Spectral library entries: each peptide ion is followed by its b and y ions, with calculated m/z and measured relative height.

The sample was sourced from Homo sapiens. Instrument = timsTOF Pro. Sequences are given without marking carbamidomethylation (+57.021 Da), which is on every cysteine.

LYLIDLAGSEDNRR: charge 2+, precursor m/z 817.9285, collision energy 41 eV
277.155|100.0 b2
331.220|19.7 y2
390.239|71.3 b3
445.263|38.5 y3
503.323|35.3 b4
618.350|16.4 b5
731.434|8.2 b6
802.471|9.8 b7
833.386|57.4 y7
904.423|18.8 y8
946.524|38.5 b9
1132.534|23.8 y10
1190.594|18.8 b11

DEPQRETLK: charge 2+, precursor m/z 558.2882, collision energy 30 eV
245.077|91.6 b2
260.197|100.0 y2
490.287|33.8 y4
626.289|63.4 b5
646.388|36.6 y5
755.332|70.4 b6
774.447|84.5 y6
856.380|15.5 b7
871.500|97.2 y7
969.464|81.7 b8

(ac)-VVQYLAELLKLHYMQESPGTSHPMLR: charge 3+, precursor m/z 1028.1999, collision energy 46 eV
288.203|89.7 y2
421.221|61.5 y7++
735.845|76.9 y13++
740.387|100.0 y6
806.958|80.8 b13++
841.435|70.5 y7
1357.693|59.0 y23++
1398.198|14.1 b24++
1470.683|12.8 y13

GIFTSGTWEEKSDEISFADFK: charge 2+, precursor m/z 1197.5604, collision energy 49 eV
294.181|17.2 y2
419.229|15.6 b4
480.245|43.8 y4
714.346|100.0 y6
956.472|17.2 y8
1071.499|15.6 y9

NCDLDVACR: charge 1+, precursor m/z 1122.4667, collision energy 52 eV
505.255|100.0 y4
618.219|18.6 b5
620.282|39.0 y5
717.287|72.9 b6
733.366|18.6 y6
788.324|18.6 b7
848.393|69.5 y7

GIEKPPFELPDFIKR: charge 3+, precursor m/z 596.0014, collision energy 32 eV
300.155|25.0 b3
303.214|28.9 y2
311.682|17.7 b6++
388.227|35.4 y6++
416.298|40.9 y3
428.250|25.0 b4
444.769|15.9 y7++
449.737|21.1 b8++
509.290|13.4 y8++
525.303|20.7 b5
563.366|56.1 y4
582.824|19.4 y9++
622.356|26.7 b6
631.351|19.4 y10++
678.393|69.8 y5
679.877|58.6 y11++
742.395|25.0 b13++
743.924|31.5 y12++
769.424|32.8 b7
775.446|100.0 y6
806.443|6.5 b14++
808.446|22.4 y13++
888.530|22.8 y7
898.467|68.1 b8
1011.551|33.6 b9
1017.573|17.2 y8
1164.641|4.7 y9
1358.747|12.5 y11

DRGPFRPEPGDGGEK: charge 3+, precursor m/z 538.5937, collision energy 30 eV
272.135|34.3 b2
276.155|15.7 y2
330.153|24.6 y7++
333.177|38.1 y3
365.193|39.6 b6++
390.198|32.1 y4
413.720|43.3 b7++
443.201|43.3 y9++
478.241|71.6 b8++
555.278|18.7 b10++
562.247|40.3 y6
573.278|20.2 b5
612.791|100.0 b11++
641.302|31.3 b12++
643.312|35.8 y12++
659.299|37.3 y7
669.813|45.5 b13++
671.823|37.3 y13++
729.379|31.3 b6
734.334|59.7 b14++
788.342|21.6 y8
885.395|51.5 y9

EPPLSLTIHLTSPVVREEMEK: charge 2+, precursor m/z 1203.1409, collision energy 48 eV
407.196|79.0 y3
637.356|73.7 b6
738.403|26.3 b7
821.382|100.0 y6
851.487|22.8 b8
988.546|49.1 b9
1101.630|47.4 b10
1116.572|98.2 y9
1203.604|40.4 y10
1304.651|36.8 y11
1417.736|59.7 y12
1554.794|17.5 y13
1584.900|36.8 b15

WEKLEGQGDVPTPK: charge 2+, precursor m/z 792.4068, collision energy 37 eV
316.129|39.0 b2
442.266|14.3 y4
444.224|27.3 b3
557.308|33.8 b4
686.351|71.4 b5
713.383|100.0 y7
841.441|16.9 y8
871.431|36.4 b7
898.463|44.2 y9
1027.505|15.6 y10
1140.589|50.6 y11
1268.684|58.4 y12